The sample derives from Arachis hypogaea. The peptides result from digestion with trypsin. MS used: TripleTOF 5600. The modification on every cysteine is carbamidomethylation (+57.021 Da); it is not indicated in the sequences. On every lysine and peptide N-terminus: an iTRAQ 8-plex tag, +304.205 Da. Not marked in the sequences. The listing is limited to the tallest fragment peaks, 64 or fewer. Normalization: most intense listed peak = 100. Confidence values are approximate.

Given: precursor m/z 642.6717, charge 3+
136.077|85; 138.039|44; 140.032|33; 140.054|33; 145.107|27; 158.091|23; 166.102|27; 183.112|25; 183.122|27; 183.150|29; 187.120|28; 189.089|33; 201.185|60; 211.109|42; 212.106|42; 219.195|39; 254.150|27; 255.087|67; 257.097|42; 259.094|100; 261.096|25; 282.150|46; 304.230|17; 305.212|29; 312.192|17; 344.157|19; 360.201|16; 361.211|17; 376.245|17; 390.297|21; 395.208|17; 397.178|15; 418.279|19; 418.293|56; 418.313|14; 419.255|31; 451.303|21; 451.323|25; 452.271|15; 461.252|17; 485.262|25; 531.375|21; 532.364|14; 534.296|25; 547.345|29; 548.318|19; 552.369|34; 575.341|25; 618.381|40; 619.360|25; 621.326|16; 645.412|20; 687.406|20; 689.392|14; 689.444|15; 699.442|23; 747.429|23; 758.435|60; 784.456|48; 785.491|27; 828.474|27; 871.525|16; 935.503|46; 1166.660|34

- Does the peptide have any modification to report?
  No, none.

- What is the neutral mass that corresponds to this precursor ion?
  From (m/z − 1.00728) × 3 we get 1924.993 Da.

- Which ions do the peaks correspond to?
  451.323 y1, 552.369 y2, 699.442 y3, 828.474 y4, 418.293 b1, 531.375 b2, 935.503 b6, 390.297 a1, 136.077 imm(Y), 305.212 tag ion

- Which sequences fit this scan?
  ILSEMGYEFTK
Assignment confidence: firm, 99%
Other contenders: -

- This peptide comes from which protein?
  Maf-like protein (Ahy_A03g010149, A0A445DLB3), residues 22 to 32; the same sequence is also encoded elsewhere (other genes: 3).

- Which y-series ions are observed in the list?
  y1, y2, y3 and y4.